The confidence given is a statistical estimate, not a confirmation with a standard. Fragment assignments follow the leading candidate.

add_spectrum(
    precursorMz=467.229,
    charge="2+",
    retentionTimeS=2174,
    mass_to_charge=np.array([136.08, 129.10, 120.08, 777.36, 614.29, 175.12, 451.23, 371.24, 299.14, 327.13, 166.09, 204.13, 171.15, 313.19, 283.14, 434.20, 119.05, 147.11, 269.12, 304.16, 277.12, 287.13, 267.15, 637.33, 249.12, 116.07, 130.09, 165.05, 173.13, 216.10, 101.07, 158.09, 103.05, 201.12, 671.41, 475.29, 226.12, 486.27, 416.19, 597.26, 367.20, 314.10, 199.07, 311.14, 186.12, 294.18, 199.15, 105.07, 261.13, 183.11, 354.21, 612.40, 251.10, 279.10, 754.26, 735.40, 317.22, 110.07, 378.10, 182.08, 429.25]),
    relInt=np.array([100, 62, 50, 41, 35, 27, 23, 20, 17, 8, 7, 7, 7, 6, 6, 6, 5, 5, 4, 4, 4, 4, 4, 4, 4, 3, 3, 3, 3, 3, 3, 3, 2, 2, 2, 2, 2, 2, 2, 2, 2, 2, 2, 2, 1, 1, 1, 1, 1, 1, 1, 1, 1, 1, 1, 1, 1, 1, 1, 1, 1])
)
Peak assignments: y1 +R at 175.12 | y2 +E at 304.16 | y3 +F at 451.23 | y4 +Y at 614.29 | y5 +Y at 777.36 | y1-NH3 at 158.09 | y2-NH3 at 287.13 | y3-NH3 at 434.20 | y4-NH3 at 597.26 | y4-NH3++ at 299.14 | a2 at 129.10 | internal FE-CO at 249.12 | internal FE at 277.12 | internal YF-CO at 283.14 | internal YF at 311.14 | internal YY at 327.13 | imm. F at 120.08 | imm. Y at 136.08
Sequence: GVYYFER
Chance of being right: 99%
Molecular formula: C45H60N10O12
Calculated monoisotopic mass: 932.4392 Da
Matched intensity: 75%
Measured neutral mass: 932.443 Da

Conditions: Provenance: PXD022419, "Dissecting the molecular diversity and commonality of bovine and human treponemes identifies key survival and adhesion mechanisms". Experimental condition: organism: Treponema pedis; material: cell pellet. Digestion was done with trypsin. Recorded on Q Exactive.